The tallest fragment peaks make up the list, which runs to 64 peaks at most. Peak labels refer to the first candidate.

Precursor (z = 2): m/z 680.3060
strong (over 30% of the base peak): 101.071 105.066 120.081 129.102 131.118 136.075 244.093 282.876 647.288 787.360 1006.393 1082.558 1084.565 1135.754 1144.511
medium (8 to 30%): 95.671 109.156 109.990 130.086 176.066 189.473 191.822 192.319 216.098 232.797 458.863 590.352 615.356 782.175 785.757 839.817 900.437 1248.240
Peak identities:
787.360  y6+
900.437  y7+
1144.511  y9+
216.098  b2+
129.102  y1-H2O+
130.086  y1-NH3+
101.071  Q immonium
120.081  F immonium
136.075  Y immonium
Assignment: SQDELENYSFK
Probability: 0.90
Other possibilities: none close
Chemical formula: C59H86N14O23
Calculated monoisotopic mass: 1358.5990 Da
Precursor error: -1.2 ppm
Share of listed intensity explained: 28%
Bond coverage: 3 of 10
Protein match: Epidermal growth factor receptor kinase substrate 8-like protein 1 (LOC115571062, A0A671W3Y2)
Organism: Sparus aurata

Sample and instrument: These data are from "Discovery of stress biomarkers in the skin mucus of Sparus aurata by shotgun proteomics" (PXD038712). The sample is from Sparus aurata. Recorded for this sample: material: skin mucus; treatment: hypoxia. The peptides come from proteins digested with trypsin. Measured on Q Exactive.